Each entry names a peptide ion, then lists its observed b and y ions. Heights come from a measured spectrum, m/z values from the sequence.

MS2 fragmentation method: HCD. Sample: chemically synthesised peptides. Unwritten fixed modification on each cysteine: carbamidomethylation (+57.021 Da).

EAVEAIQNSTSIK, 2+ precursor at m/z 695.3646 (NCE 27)
[147.113,13] [y1];
[201.087,65] [b2];
[260.197,6] [y2];
[300.155,50] [b3];
[347.229,12] [y3];
[389.209,3] [y7^2];
[429.198,16] [b4];
[445.751,4] [y8^2];
[448.277,10] [y4];
[481.269,3] [y9^2];
[500.235,29] [b5];
[535.309,15] [y5];
[545.791,7] [y10^2];
[595.325,22] [y11^2];
[613.319,12] [b6];
[630.843,1] [y12^2];
[649.352,45] [y6];
[741.378,4] [b7];
[777.410,100] [y7];
[855.421,2] [b8];
[890.494,82] [y8];
[942.453,1] [b9];
[961.531,83] [y9];
[1043.500,1] [b10];
[1090.574,76] [y10];
[1189.642,12] [y11];
[1243.616,1] [b12];
[1260.679,1] [y12]

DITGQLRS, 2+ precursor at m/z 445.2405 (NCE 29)
[106.050,1] [y1];
[229.118,18] [b2];
[252.150,1] [y4^2];
[262.151,3] [y2];
[280.661,1] [y5^2];
[330.166,4] [b3];
[331.185,6] [y6^2];
[375.235,6] [y3];
[387.187,1] [b4];
[387.727,1] [y7^2];
[392.719,1] [b7^2];
[503.294,6] [y4];
[560.315,31] [y5];
[661.363,100] [y6];
[784.431,2] [b7]

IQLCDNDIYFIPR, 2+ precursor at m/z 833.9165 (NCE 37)
[175.119,22] [y1];
[242.150,100] [b2];
[272.172,98] [y2];
[355.234,11] [b3];
[385.256,28] [y3];
[515.265,1] [b4];
[532.324,28] [y4];
[630.292,1] [b5];
[695.388,45] [y5];
[808.472,63] [y6];
[859.361,2] [b7];
[923.499,14] [y7];
[1037.542,36] [y8];
[1152.568,28] [y9];
[1312.599,40] [y10];
[1425.683,45] [y11];
[1553.742,1] [y12]

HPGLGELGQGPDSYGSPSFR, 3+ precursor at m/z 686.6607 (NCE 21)
[175.119,3] [y1];
[235.119,9] [b2];
[253.640,8] [y4^2];
[297.156,1] [y5^2];
[322.187,1] [y2];
[352.690,2] [b7^2];
[381.201,5] [b8^2];
[405.224,2] [b4];
[407.198,3] [y7^2];
[409.219,2] [y3];
[445.230,6] [b9^2];
[450.714,2] [y8^2];
[462.246,1] [b5];
[473.741,16] [b10^2];
[506.272,38] [y4];
[522.267,2] [b11^2];
[556.754,44] [y10^2];
[579.781,8] [b12^2];
[585.265,49] [y11^2];
[591.289,10] [b6];
[593.304,17] [y5];
[623.297,26] [b13^2];
[649.294,6] [y12^2];
[650.326,100] [y6];
[677.805,9] [y13^2];
[704.373,17] [b7];
[704.828,21] [b14^2];
[733.339,10] [b15^2];
[734.347,7] [y14^2];
[761.394,10] [b8];
[776.855,9] [b16^2];
[813.389,26] [y7];
[825.381,1] [b17^2];
[889.453,33] [b9];
[900.421,11] [y8];
[912.432,2] [y18^2];
[946.474,26] [b10];
[1015.448,4] [y9];
[1112.501,11] [y10];
[1158.554,3] [b12];
[1169.522,8] [y11];
[1245.586,3] [b13];
[1354.602,1] [y13];
[1552.703,1] [b16]

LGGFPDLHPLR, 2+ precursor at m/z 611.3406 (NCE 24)
[171.113,7] [b2];
[175.119,4] [y1];
[228.134,17] [b3];
[288.203,1] [y2];
[318.203,1] [y5^2];
[375.203,18] [b4];
[375.716,1] [y6^2];
[385.256,32] [y3];
[424.243,54] [y7^2];
[472.255,1] [b5];
[497.777,10] [y8^2];
[522.315,13] [y4];
[526.288,18] [y9^2];
[554.799,23] [y10^2];
[587.282,4] [b6];
[635.399,11] [y5];
[700.366,4] [b7];
[750.426,5] [y6];
[837.425,19] [b8];
[847.478,100] [y7];
[994.547,1] [y8];
[1047.562,3] [b10];
[1051.568,3] [y9];
[1108.590,4] [y10]

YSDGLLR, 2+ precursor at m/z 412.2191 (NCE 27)
[175.119,9] [y1];
[251.103,13] [b2];
[288.203,8] [y2];
[330.687,1] [y6^2];
[366.130,2] [b3];
[401.287,4] [y3];
[458.309,44] [y4];
[573.336,70] [y5];
[660.367,100] [y6]

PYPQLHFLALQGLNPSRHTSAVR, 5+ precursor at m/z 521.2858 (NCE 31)
[175.119,10] [y1];
[261.123,19] [b2];
[337.521,13] [y9^3];
[345.224,3] [y3];
[368.692,6] [b6^2];
[375.535,4] [y10^3];
[432.257,5] [y4];
[442.227,5] [b7^2];
[457.252,7] [y8^2];
[498.769,9] [b8^2];
[505.778,100] [y9^2];
[533.304,4] [y5];
[534.287,40] [b9^2];
[536.297,2] [y15^3];
[562.800,87] [y10^2];
[590.829,10] [b10^2];
[619.342,14] [y11^2];
[647.852,48] [y12^2];
[654.859,4] [b11^2];
[670.363,4] [y6];
[683.369,10] [b12^2];
[711.882,19] [y13^2];
[768.424,8] [y14^2];
[803.942,7] [y15^2];
[1067.567,6] [b9]